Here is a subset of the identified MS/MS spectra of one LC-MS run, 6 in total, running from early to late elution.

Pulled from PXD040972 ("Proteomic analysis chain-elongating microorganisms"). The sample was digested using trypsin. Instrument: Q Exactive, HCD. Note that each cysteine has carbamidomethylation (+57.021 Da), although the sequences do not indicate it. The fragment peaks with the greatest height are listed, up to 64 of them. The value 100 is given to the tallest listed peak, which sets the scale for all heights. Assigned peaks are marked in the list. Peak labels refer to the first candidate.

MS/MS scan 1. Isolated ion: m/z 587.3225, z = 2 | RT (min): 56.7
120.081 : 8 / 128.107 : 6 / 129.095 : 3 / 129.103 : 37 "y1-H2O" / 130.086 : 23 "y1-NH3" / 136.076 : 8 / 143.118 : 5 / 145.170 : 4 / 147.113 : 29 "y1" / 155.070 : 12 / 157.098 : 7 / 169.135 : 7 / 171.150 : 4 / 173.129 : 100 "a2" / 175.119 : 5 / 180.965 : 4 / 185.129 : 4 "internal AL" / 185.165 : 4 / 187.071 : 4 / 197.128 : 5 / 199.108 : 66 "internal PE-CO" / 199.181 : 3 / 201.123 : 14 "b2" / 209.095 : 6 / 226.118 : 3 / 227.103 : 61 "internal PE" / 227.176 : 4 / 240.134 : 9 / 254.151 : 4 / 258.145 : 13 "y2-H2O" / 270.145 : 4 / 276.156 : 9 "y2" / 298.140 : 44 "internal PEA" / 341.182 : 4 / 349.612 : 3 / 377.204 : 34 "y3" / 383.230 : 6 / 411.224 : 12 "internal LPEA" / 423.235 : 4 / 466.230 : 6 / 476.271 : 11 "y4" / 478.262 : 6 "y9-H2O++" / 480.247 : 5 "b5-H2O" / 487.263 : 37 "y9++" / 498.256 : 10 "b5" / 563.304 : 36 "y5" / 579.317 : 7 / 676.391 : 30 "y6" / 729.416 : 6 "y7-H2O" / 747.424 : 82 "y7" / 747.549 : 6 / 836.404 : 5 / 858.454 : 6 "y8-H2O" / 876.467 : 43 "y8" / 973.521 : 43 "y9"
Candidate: SLPEALSVTEK [99%]

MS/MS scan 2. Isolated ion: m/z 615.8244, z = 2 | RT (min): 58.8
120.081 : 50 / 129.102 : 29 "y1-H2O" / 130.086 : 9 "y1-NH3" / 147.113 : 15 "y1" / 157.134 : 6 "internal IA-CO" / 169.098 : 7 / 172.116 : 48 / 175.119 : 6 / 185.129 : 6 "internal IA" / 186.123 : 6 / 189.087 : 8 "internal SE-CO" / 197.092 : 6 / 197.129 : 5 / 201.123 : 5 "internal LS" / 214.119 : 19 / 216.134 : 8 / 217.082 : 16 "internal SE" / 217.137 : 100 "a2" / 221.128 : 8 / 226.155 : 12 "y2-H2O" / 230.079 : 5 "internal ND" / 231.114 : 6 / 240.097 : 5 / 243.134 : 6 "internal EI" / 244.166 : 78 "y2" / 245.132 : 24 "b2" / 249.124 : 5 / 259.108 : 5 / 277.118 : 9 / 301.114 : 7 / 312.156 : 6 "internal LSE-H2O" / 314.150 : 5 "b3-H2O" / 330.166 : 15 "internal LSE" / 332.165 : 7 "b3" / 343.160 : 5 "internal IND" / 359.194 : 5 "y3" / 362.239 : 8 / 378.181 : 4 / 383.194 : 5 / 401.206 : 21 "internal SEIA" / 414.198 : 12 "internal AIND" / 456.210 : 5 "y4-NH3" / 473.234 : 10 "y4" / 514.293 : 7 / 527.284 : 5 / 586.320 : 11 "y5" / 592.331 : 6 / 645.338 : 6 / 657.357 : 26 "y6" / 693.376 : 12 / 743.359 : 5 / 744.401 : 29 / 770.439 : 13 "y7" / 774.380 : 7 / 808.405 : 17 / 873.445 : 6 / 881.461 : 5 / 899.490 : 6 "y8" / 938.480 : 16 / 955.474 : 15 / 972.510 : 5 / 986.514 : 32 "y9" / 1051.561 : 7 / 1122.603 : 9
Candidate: MLSEIAINDPK [99%]

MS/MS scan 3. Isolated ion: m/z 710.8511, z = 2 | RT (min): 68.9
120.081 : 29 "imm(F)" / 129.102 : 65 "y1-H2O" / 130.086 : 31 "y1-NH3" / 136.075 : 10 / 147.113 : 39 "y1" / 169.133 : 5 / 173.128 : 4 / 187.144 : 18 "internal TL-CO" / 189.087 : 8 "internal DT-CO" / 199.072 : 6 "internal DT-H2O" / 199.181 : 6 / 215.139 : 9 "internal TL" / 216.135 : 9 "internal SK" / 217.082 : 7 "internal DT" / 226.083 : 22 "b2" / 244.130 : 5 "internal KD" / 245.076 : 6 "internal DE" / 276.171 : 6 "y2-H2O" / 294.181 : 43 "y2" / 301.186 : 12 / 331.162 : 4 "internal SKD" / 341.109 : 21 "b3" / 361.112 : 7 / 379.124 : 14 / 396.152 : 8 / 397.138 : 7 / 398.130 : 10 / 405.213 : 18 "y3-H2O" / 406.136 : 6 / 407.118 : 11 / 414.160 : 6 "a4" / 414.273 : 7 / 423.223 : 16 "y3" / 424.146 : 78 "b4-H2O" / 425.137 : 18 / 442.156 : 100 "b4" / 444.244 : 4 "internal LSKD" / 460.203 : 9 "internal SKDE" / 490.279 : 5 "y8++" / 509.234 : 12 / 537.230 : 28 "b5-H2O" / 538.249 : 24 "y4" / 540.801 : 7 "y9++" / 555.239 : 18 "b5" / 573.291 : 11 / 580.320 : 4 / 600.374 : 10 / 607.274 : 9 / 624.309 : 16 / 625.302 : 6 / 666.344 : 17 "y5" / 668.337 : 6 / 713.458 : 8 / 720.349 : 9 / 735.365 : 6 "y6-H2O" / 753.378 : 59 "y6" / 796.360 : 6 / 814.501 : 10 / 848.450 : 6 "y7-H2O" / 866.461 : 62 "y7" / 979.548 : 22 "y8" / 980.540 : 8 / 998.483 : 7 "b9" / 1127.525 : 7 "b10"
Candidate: (-17.03)-QNDTLLSKDEFK [99%]

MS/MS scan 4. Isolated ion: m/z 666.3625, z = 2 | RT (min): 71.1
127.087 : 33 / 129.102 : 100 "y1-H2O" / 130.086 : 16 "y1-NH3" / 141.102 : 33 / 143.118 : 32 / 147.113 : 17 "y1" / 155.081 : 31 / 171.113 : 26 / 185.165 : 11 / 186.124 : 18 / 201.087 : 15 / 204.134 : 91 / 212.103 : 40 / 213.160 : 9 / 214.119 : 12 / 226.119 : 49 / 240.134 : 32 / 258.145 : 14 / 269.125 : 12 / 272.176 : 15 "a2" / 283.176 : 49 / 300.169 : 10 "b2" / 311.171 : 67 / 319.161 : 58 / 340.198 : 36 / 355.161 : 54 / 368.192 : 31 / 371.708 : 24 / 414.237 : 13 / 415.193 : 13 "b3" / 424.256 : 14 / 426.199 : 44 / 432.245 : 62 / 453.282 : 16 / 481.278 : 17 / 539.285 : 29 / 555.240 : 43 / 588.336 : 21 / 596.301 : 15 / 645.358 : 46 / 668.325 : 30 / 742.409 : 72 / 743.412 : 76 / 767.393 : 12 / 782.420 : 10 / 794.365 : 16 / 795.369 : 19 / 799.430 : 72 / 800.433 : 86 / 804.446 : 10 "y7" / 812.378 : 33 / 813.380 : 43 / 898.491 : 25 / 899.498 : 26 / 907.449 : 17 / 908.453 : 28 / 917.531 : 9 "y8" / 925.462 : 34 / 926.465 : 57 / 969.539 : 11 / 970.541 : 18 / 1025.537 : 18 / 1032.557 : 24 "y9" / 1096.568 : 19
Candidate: LWDITEGELKK [90%]
Probable co-eluting peptide: EKPQEAEIVAVGPGGVIDGK, charge 3, m/z 665.02; its peaks: y2 (204.134), b2 (258.145), y3 (319.161), y4 (432.245), y6 (588.336), y7 (645.358), y8 (742.409), y9 (799.430), b7 (812.378), b8 (925.462), y11 (969.539)

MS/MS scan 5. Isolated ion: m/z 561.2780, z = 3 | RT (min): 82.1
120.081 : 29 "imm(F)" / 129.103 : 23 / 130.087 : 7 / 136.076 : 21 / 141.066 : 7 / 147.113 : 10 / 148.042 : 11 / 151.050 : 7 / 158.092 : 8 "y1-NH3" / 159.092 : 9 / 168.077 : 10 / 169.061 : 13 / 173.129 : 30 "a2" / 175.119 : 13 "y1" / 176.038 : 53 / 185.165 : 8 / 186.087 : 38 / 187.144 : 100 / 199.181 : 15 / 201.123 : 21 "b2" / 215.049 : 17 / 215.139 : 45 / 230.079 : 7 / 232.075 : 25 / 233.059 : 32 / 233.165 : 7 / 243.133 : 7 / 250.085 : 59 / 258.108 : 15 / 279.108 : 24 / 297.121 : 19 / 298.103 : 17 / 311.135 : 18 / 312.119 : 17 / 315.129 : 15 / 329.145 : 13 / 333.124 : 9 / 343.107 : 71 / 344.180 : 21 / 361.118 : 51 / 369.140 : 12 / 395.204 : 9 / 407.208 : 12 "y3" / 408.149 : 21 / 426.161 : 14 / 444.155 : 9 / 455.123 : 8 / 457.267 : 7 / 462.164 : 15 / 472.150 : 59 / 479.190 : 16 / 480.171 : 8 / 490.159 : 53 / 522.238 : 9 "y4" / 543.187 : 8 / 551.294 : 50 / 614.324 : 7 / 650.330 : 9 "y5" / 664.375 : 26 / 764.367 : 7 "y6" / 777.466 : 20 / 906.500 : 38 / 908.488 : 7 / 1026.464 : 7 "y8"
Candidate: LSLLNDDFNKDMTR [90%]

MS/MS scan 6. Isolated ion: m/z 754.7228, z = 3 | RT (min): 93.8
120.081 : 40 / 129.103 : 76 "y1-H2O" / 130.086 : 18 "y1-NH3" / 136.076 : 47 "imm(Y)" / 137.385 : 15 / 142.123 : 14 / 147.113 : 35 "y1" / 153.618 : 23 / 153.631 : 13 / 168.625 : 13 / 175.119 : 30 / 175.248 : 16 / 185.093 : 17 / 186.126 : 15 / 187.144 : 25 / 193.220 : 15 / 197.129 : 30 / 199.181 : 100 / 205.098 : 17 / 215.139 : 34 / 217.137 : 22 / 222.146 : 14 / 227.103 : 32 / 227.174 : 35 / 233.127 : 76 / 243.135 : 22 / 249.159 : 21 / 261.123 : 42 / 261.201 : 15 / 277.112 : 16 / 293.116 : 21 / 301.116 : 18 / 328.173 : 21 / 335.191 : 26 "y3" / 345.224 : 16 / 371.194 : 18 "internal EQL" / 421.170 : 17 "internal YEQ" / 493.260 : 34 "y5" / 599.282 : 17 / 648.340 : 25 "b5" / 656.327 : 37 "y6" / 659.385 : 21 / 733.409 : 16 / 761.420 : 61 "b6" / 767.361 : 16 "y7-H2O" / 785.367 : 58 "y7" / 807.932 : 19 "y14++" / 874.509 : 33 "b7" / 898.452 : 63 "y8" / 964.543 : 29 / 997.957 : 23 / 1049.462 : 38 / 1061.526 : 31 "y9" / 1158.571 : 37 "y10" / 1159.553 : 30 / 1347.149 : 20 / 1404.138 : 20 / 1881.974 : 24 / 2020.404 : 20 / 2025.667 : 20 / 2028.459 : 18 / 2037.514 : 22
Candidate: KVYEQLIETPYIEYSATSK [99%]